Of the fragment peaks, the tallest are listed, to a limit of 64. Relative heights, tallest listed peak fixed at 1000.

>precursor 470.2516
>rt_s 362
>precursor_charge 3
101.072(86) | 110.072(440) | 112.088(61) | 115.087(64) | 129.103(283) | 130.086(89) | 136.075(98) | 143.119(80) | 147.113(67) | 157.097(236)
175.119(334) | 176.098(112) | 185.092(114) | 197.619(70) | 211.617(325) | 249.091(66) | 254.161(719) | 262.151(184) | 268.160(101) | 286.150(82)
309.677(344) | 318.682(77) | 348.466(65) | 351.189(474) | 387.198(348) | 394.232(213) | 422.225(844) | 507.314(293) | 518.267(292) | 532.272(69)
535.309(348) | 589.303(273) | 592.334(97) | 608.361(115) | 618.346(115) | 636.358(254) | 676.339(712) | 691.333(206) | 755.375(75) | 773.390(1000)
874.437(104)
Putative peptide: RGHAITPSASQQR
Conf.: 99%
Also possible: -
Calculated mass: 1407.7331 Da; Mass error: -0.1 ppm; Explained intensity: 78%; Backbone bonds with an ion: 8 of 12; Protein: Glycosyl transferase, group 2 family protein (MXAN_4619, Q1D3I6)
Peak labels: imm Q at 101.072, imm H at 110.072, imm R-17 at 112.088, int. PS-28 at 157.097, y1 at 175.119, b3^2 at 176.098, int. PS at 185.092, b4^2 at 211.617, b5^2 at 268.160, y2-17 at 286.150, b6-18^2 at 309.677, b6^2 at 318.682, b3 at 351.189, y7^2 at 387.198, a4 at 394.232, b4 at 422.225, a5 at 507.314, y4 at 518.267, b5 at 535.309, y5 at 589.303, a6 at 608.361, b6-18 at 618.346, b6 at 636.358, y6 at 676.339, y7-18 at 755.375, y7 at 773.390, y8 at 874.437

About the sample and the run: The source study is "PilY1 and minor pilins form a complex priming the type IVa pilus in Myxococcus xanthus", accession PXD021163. Sample species: Myxococcus xanthus DK 1622. Sample details: strain: DK1622 derivative. The protein sample was treated with trypsin for digestion. Measured on Q Exactive.